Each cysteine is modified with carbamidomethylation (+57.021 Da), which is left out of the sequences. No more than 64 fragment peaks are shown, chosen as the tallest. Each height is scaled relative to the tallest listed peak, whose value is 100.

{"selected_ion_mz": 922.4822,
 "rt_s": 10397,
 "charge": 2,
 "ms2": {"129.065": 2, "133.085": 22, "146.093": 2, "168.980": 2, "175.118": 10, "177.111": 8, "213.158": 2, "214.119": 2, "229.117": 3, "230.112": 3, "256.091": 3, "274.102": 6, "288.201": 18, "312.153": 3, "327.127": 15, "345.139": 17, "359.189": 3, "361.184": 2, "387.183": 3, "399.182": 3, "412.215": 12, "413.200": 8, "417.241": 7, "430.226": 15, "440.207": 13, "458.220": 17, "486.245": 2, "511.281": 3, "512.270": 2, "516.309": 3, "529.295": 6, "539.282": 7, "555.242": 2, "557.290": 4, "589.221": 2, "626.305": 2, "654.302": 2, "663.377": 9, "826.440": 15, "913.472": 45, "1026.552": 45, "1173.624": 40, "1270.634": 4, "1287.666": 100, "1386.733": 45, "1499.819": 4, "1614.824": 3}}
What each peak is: y(1) +R at 175.12, y(2) +L at 288.20, y(3) +E at 417.24, y(4) +V at 516.31, y(5) +F at 663.38, y(6) +Y at 826.44, y(7) +S at 913.47, y(8) +L at 1026.55, y(9) +F at 1173.62, y(10) +N at 1287.67, y(11) +V at 1386.73, y(12) +L at 1499.82, b(2) +AG at 129.07, b(3) +T at 230.11, b(4) +D at 345.14, b(5) +L at 458.22, b(6) +V at 557.29, y(10)-NH3 at 1270.63, b(4)-H2O at 327.13, b(5)-H2O at 440.21, b(6)-H2O at 539.28, b(7)-NH3 at 654.30, a(5) at 430.23, a(6) at 529.30, int(LV) at 213.16, int(VN) at 214.12, int(DL) at 229.12, int(GTD-H2O) at 256.09, int(GTD) at 274.10, int(VNF) at 361.18, int(GTDL) at 387.18
Best match: AGTDLVNFLSYFVELR (confidence 99%)
Precursor error: -0.9 ppm | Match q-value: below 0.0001 | Precursor neutral mass: 1842.950 Da | Residues whose order the peaks leave open: A1-G2

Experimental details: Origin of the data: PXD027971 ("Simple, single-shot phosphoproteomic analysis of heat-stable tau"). The study covers Macaca mulatta and Rattus norvegicus. Sample conditions: material: dorsolateral prefrontal cortex; time: 15.5 years of age; age group: young; extract: heat-stable fraction, total lysate (unenriched). Protein cleavage by trypsin. Mass spectrometer: Q Exactive.